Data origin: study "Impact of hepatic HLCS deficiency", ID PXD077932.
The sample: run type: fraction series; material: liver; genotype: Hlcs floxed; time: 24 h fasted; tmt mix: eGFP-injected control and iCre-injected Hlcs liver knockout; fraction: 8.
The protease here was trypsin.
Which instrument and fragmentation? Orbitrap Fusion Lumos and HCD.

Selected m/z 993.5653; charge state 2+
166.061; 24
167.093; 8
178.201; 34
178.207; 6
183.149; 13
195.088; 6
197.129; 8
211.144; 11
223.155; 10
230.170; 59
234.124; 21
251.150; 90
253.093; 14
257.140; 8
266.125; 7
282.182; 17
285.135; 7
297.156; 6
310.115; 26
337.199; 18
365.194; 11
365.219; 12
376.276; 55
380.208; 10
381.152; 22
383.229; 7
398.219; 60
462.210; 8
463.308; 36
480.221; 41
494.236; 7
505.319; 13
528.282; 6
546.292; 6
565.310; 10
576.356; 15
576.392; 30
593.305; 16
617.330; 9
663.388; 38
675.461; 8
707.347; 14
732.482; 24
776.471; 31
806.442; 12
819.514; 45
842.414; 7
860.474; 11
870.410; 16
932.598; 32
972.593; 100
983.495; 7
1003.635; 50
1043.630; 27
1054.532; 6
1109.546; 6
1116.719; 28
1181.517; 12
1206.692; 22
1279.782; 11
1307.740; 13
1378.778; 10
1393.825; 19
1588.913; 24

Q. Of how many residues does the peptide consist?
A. Its length is 17 residues.

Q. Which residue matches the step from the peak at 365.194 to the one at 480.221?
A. The residue matching the gap of 115.027 is aspartate (D), residue mass 115.027.

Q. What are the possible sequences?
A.
1) VAGHDINYLALSGVLSK(+229.16) (confidence 0.99)

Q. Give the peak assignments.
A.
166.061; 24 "n/a"
167.093; 8 "n/a"
178.201; 34 "n/a"
178.207; 6 "n/a"
183.149; 13 "n/a"
195.088; 6 "n/a"
197.129; 8 "n/a"
211.144; 11 "n/a"
223.155; 10 "n/a"
230.170; 59 "intact tag"
234.124; 21 "n/a"
251.150; 90 "n/a"
253.093; 14 "n/a"
257.140; 8 "n/a"
266.125; 7 "internal AGH"
282.182; 17 "n/a"
285.135; 7 "n/a"
297.156; 6 "n/a"
310.115; 26 "internal GHD"
337.199; 18 "a4+"
365.194; 11 "b4+"
365.219; 12 "n/a"
376.276; 55 "y1+"
380.208; 10 "n/a"
381.152; 22 "internal AGHD"
383.229; 7 "n/a"
398.219; 60 "n/a"
462.210; 8 "b5-H2O+"
463.308; 36 "y2+"
480.221; 41 "b5+"
494.236; 7 "n/a"
505.319; 13 "n/a"
528.282; 6 "n/a"
546.292; 6 "n/a"
565.310; 10 "a6+"
576.356; 15 "n/a"
576.392; 30 "y3+"
593.305; 16 "b6+"
617.330; 9 "n/a"
663.388; 38 "n/a"
675.461; 8 "y4+"
707.347; 14 "b7+"
732.482; 24 "y5+"
776.471; 31 "n/a"
806.442; 12 "n/a"
819.514; 45 "y6+"
842.414; 7 "a8+"
860.474; 11 "n/a"
870.410; 16 "b8+"
932.598; 32 "y7+"
972.593; 100 "n/a"
983.495; 7 "b9+"
1003.635; 50 "y8+"
1043.630; 27 "n/a"
1054.532; 6 "b10+"
1109.546; 6 "n/a"
1116.719; 28 "y9+"
1181.517; 12 "n/a"
1206.692; 22 "n/a"
1279.782; 11 "y10+"
1307.740; 13 "n/a"
1378.778; 10 "n/a"
1393.825; 19 "y11+"
1588.913; 24 "n/a"

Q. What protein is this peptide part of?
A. Alpha-methylacyl-CoA racemase (Amacr, O09174), residues 118 to 134.